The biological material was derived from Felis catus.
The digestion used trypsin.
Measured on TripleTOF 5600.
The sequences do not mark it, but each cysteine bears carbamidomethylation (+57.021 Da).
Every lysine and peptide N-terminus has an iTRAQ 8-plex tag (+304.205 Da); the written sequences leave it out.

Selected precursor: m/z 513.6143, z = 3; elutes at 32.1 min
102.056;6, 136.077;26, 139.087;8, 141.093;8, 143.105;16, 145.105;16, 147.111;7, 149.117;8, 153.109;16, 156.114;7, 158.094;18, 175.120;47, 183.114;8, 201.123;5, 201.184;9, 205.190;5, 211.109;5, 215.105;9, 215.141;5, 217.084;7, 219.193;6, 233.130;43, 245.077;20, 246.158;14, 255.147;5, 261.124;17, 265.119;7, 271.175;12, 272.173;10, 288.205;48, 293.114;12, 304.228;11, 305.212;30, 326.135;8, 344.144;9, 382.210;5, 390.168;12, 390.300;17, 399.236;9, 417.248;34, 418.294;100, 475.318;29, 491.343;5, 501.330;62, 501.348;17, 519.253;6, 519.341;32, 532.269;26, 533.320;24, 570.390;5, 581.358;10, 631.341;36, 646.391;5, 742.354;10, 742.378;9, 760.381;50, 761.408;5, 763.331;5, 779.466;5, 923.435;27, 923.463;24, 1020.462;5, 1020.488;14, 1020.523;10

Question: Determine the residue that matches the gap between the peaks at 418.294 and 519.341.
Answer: The match is threonine (T): gap 101.047, residue mass 101.048.

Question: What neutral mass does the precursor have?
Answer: 1537.821 Da, where the mass equals 3 times (m/z − 1.00728).

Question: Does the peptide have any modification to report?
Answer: Negative.

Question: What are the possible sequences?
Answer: LTPYEVDELR
P(correct): 0.99

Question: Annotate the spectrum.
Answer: 102.056 [immonium E]; 136.077 [immonium Y]; 158.094 [y1-NH3]; 175.120 [y1]; 245.077 [int. DE]; 261.124 [int. PY]; 265.119 [int. YE-CO]; 271.175 [y2-NH3]; 288.205 [y2]; 293.114 [int. YE]; 305.212 [whole tag]; 326.135 [int. EVD-H2O]; 344.144 [int. EVD]; 390.300 [a1]; 399.236 [y3-H2O]; 417.248 [y3]; 418.294 [b1]; 491.343 [a2]; 501.330 [b2-H2O]; 519.341 [b2]; 532.269 [y4]; 631.341 [y5]; 742.378 [y6-H2O]; 760.381 [y6]; 779.466 [b4]; 923.435 [y7]; 1020.488 [y8]

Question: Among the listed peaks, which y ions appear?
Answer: y1, y2, y3, y4, y5, y6, y7 and y8.

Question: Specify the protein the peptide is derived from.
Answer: RNA helicase (DDX17, A0ABI7YED6), residues 144 to 153.